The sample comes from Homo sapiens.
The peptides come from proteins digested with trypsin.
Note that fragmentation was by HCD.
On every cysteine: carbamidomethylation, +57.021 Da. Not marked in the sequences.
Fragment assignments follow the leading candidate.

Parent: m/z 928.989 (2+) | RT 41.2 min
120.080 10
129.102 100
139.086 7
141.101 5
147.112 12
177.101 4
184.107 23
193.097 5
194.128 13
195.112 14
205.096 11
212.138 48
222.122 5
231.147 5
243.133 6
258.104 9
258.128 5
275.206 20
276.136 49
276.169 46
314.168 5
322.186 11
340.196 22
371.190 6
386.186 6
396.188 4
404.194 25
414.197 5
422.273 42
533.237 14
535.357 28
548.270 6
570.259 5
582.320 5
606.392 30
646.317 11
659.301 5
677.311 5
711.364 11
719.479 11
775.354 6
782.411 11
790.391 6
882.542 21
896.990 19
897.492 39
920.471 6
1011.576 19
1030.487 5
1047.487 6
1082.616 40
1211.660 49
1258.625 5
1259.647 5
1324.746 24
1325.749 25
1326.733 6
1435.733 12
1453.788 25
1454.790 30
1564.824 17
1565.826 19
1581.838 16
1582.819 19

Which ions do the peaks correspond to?
y1 (147.11) | y2 (275.21) | y3 (422.27) | y4 (535.36) | y5 (606.39) | y6 (719.48) | y7 (882.54) | y8 (1011.58) | y9 (1082.62) | y10 (1211.66) | y11 (1324.75) | y12 (1453.79) | y13 (1581.84) | b2 (276.14) | b3 (404.19) | b4 (533.24) | b5 (646.32) | b6 (775.35) | y1-H2O (129.10) | y13-NH3 (1564.82) | y13-H2O++ (782.41) | b2-CH4SO (212.14) | b2-H2O (258.13) | b3-CH4SO (340.20) | b3-H2O (386.19) | b5-CH4SO (582.32) | b6-CH4SO (711.36) | b11-CH4SO (1258.63) | parent-CH4SO++ (896.99) | parent-NH3++ (920.47) | int. EL (243.13) | int. FK (276.17) | int. LEA (314.17) | int. QEL (371.19) | imm(F) (120.08) | parent-CH4SO++ iso1 (897.49) | y11 iso1 (1325.75) | y12 iso1 (1454.79) | y13-NH3 iso1 (1565.83)

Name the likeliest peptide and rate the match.
1) M[Oxidation]KQELEAEYLAIFKK - secure

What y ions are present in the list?
y1, y2, y3, y4, y5, y6, y7, y8, y9, y10, y11, y12 and y13.

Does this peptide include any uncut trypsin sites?
2 in total, after K2 and K14.

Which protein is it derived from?
Sorting nexin-6 (SNX6, Q9UNH7), residues 125 to 139; it is shared, with other genes numbering 1.

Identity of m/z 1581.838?
m/z 1581.838 is identified as y13, representing the last 13 residues (QELEAEYLAIFKK), charge 1+.